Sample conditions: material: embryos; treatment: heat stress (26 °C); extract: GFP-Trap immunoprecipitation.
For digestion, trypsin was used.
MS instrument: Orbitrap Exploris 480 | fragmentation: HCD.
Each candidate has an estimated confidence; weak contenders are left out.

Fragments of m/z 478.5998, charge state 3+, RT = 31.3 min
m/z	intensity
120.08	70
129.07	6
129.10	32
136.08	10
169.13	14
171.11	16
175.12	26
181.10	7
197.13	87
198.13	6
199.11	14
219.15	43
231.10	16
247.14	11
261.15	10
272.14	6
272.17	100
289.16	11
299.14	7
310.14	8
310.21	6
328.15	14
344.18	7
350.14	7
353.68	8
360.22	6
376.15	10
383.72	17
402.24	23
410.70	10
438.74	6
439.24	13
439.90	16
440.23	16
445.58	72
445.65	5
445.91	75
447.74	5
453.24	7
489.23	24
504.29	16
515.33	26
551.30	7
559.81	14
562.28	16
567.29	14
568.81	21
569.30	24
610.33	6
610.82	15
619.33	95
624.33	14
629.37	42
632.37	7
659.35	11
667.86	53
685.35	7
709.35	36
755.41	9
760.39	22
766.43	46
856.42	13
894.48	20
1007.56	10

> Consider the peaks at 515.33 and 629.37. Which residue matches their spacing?
It works out to 114.04, which fits asparagine (N) (residue mass 114.04).

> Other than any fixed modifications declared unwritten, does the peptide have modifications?
No.

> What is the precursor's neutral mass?
1432.778 Da [(m/z − 1.00728) × 3].

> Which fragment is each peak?
175.12 y1 +R
289.16 y2 +N
402.24 y3 +L
515.33 y4 +L
629.37 y5 +N
766.43 y6 +H
383.72 y6++
894.48 y7 +Q
447.74 y7++
1007.56 y8 +L
504.29 y8++
568.81 y9++ +E
619.33 y10++ +T
667.86 y11++ +P
445.58 y11+++
197.13 b2 +VP
272.14 y2-NH3
439.24 y7-NH3++
559.81 y9-H2O++
610.33 y10-H2O++
610.82 y10-NH3++
659.35 y11-NH3++
169.13 a2
171.11 internal-PT-CO
181.10 internal-PT-H2O
199.11 internal-PT
231.10 internal-TE
310.14 internal-PTE-H2O
328.15 internal-PTE
344.18 internal-TEL
198.13 b2 isotope
445.91 y11+++ isotope

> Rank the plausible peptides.
VPTELQHNLLNR
Conf.: 99%